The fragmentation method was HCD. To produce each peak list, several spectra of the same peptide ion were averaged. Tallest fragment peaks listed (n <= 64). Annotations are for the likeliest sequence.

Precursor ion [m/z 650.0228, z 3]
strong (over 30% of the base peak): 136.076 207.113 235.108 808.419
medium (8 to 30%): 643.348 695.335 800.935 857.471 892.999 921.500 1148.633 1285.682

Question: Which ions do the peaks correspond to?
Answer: 695.335: y6, 808.419: y7 +L, 921.500: y8 +L, 1148.633: y10 +NL, 1285.682: y11 +H, 643.348: y11^2+, 800.935: y14^2+ +TTL, 857.471: y15^2+ +I, 892.999: y16^2+ +A, 235.108: b2 +YA, 207.113: a2, 136.076: immonium Y

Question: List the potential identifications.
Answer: YAITTLHNLLLYQEGAK
Estimated confidence: 0.99
Next best: none in contention

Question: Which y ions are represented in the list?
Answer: y6, y7, y8, y10, y11, y14, y15 and y16.

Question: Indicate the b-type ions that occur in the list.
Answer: b2.

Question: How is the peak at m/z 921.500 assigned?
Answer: Ion y8 is the peak at m/z 921.500: the last 8 residues (LLYQEGAK), charge 1+.